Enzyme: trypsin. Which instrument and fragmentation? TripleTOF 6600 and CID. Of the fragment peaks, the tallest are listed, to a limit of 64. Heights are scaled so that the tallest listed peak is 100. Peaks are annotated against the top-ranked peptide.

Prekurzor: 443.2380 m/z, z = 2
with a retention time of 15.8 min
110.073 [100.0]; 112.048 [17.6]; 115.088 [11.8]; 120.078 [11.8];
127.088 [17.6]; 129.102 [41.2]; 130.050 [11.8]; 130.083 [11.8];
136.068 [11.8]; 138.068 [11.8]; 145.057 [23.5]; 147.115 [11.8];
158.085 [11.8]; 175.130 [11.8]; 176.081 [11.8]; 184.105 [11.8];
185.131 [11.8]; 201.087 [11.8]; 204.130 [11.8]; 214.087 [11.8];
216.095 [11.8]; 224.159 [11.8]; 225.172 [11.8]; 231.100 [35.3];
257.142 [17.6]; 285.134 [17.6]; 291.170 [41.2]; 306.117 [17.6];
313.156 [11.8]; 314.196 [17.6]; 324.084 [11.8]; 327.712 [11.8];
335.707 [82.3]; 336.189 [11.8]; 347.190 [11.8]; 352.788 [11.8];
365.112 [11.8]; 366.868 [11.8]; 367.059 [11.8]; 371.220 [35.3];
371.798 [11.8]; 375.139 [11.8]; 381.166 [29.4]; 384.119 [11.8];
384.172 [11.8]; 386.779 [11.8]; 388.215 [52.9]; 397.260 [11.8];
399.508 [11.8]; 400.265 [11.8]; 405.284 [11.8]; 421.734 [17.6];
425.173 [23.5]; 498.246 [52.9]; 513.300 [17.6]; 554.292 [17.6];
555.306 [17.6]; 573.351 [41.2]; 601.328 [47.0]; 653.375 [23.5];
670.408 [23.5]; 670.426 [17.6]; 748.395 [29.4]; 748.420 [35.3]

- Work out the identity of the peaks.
  imm(H) at 110.07, y4 at 388.22, b4 at 498.25, y6 at 601.33, y1-H2O at 129.10, y3 at 291.17, b3-H2O at 381.17, y7 at 748.40, a2 at 257.14, b2 at 285.13, imm(F) at 120.08, y1 at 147.12

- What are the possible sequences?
  * HFNVPSGK (prob. 0.95)

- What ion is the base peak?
  m/z 110.073: imm(H), the immonium ion of histidine.

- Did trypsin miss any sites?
  No site was missed.

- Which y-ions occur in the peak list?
  y1, y3, y4, y6 and y7.